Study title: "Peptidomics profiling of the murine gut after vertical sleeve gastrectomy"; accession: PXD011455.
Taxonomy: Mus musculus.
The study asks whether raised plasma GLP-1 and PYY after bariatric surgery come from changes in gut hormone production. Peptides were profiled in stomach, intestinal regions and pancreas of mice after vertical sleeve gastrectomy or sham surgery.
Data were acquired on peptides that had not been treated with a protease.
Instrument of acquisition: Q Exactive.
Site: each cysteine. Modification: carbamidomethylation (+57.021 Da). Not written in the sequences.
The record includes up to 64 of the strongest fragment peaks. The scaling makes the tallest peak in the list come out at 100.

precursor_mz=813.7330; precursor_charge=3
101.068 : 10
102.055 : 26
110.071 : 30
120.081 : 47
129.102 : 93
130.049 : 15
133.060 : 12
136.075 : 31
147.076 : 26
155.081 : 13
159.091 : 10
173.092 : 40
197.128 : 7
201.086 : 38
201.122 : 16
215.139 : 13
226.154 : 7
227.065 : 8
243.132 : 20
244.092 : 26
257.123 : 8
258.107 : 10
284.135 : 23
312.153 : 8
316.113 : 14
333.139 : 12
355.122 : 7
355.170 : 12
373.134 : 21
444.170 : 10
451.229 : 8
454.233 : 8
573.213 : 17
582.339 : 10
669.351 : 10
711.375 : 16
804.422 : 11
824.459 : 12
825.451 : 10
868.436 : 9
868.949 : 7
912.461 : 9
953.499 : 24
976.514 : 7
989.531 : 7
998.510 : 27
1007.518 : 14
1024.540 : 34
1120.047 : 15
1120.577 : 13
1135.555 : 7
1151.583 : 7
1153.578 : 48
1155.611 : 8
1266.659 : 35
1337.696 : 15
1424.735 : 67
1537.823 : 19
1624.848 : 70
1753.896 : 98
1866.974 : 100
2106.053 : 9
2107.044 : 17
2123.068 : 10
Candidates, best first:
* AEDQELESLSAIEAELEKVAHQ	confident
Modified residues: none
Chemical formula: C103H167N27O41
Mass error: -1.7 ppm
Cleavages seen: 20 of 21
Source protein: Chromogranin-A (Chga, P26339)
Protein positions: 435-456
Taxon: Mus musculus
Observed mass: 2438.177 Da
Order not shown by the fragments: A1-E2
Peaks accounted for: immonium E 102.055, immonium H 110.071, y1-NH3 130.049, y1 147.076, a2 173.092, b2 201.086, internal SL 201.122, internal EL-CO 215.139, internal EL 243.132, internal DQ 244.092, internal QE 258.107, y2 284.135, b3 316.113, internal EDQ-H2O 355.122, y3 355.170, internal EDQ 373.134, b4 444.170, y4 454.233, b5 573.213, y5 582.339, y12^2 669.351, y6 711.375, y15-NH3^2 804.422, y7 824.459, y16-H2O^2 868.436, y8 953.499, y18^2 998.510, y9-NH3 1007.518, y9 1024.540, y20^2 1120.047, y10-H2O 1135.555, y10 1153.578, y11 1266.659, y12 1337.696, y13 1424.735, y14 1537.823, y15 1624.848, y16 1753.896, y17 1866.974, y19-H2O 2106.053, y19-NH3 2107.044